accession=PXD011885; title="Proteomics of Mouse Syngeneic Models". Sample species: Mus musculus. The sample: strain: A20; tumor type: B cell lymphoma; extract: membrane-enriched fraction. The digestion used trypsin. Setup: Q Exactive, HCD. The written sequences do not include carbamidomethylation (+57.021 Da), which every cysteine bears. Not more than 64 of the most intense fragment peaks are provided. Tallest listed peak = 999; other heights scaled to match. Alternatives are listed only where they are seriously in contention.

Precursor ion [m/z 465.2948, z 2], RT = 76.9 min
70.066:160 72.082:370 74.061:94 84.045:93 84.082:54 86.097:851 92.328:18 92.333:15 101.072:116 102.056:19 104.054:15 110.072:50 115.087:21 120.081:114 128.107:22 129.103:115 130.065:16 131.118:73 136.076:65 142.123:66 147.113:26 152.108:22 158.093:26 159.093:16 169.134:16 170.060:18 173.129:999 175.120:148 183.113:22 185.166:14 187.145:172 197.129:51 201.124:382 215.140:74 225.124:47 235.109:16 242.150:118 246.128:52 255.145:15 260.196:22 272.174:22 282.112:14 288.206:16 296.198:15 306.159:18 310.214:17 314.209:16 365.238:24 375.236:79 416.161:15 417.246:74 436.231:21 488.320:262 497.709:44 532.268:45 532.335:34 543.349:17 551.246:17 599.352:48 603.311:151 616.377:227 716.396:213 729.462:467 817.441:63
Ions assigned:
mz,ion
175.120,y1
288.206,y2
375.236,y3
488.320,y4
616.377,y5
729.462,y6
365.238,y6^2
201.124,b2
314.209,b3
158.093,y1-17
599.352,y5-17
183.113,b2-18
296.198,b3-18
74.061,a1
173.129,a2
242.150,int(LQ)
72.082,V immonium
84.045,Q-17 immonium
86.097,L/I immonium
101.072,Q immonium
Top candidate: TVLQLSLR, probability 99%
PTMs: none
Molecular formula: C41H76N12O12
Calculated monoisotopic mass: 928.5706 Da
Precursor error: +4.8 ppm
Matched intensity: 67%
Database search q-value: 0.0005
Organism: Mus musculus
Probable second peptide in the scan: LTLADIER, charge 2, m/z 465.77; its peaks: b2 215.140, y3 417.246, y5 603.311, y6 716.396, y7 817.441